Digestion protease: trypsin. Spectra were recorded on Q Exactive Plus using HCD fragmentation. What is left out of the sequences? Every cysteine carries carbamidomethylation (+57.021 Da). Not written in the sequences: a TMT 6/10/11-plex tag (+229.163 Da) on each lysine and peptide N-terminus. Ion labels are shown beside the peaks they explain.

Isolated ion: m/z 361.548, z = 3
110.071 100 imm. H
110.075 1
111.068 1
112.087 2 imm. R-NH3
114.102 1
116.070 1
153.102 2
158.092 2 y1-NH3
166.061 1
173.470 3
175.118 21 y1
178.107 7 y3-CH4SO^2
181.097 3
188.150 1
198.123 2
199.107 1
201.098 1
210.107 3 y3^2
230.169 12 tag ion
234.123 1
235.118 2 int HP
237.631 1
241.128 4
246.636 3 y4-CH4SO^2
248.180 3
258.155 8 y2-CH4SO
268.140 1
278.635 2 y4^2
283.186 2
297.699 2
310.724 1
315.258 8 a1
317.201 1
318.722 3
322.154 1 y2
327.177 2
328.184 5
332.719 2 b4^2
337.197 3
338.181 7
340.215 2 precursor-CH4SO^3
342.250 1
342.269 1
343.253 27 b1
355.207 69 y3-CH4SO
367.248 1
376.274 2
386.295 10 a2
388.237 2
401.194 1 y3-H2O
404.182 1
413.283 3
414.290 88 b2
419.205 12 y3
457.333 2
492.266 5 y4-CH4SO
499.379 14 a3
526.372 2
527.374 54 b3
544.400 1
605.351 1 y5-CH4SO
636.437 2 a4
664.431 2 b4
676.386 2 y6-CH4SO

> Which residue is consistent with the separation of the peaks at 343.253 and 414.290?
The gap is 71.037, which matches alanine (A), residue mass 71.037.

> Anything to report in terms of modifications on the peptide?
Yes, the peptide bears oxidation on M6.

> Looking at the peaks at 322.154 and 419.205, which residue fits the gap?
They sit 97.051 apart, and that matches proline (P) (residue mass 97.053).

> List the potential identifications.
#1 LALHPM(ox)R	secure, 98%